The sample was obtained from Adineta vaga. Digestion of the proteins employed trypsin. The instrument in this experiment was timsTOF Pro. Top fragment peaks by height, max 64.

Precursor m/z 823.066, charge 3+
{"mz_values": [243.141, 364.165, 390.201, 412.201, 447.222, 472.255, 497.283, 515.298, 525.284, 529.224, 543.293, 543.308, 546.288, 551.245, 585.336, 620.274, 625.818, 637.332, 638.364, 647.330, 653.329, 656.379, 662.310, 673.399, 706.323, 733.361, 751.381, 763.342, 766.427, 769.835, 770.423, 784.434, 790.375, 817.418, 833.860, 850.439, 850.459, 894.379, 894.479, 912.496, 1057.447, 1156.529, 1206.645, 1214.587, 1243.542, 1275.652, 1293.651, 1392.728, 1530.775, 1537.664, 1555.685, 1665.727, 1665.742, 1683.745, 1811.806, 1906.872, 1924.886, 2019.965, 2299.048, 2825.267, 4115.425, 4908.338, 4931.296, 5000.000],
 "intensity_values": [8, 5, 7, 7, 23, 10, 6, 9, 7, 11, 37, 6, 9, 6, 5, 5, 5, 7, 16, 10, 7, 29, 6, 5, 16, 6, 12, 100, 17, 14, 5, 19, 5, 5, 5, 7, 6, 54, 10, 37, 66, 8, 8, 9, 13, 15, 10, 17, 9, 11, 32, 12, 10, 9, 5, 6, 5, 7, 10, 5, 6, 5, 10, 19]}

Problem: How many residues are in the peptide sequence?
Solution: 22 residues long.

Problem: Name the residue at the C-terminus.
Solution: Lysine (K)

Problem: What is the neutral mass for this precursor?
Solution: 2466.176 Da; that is (m/z − 1.00728) times 3.

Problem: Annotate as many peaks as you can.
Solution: 390.20 -> y3; 447.22 -> y4; 546.29 -> y5; 706.32 -> y6; 763.34 -> y7; 894.38 -> y8; 1057.45 -> y9; 529.22 -> y9²⁺; 1156.53 -> y10; 1243.54 -> y11; 1555.69 -> y14; 1683.75 -> y15; 1811.81 -> y16; 1924.89 -> y17; 543.29 -> b5; 656.38 -> b6; 784.43 -> b7; 912.50 -> b8; 1537.66 -> y14-H2O; 769.84 -> y14-NH3²⁺; 1665.74 -> y15-H2O; 833.86 -> y15-NH3²⁺; 1906.87 -> y17-H2O; 2019.97 -> y18-H2O; 412.20 -> b4-H2O; 525.28 -> b5-H2O; 638.36 -> b6-H2O; 766.43 -> b7-H2O; 894.48 -> b8-H2O; 1293.65 -> b12-H2O; 1392.73 -> b13-H2O; 515.30 -> a5; 472.26 -> int(ATWL); 662.31 -> int(PNTSVY)

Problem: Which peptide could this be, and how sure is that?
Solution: AATWLLQQPNTSVYMGC[Carbamidomethyl]VGQDK
How sure: very high

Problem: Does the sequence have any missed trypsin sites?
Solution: None.

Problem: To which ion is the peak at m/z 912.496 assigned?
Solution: The ion observed at m/z 912.496 is b8. It represents the first 8 residues (AATWLLQQ), charge 1+.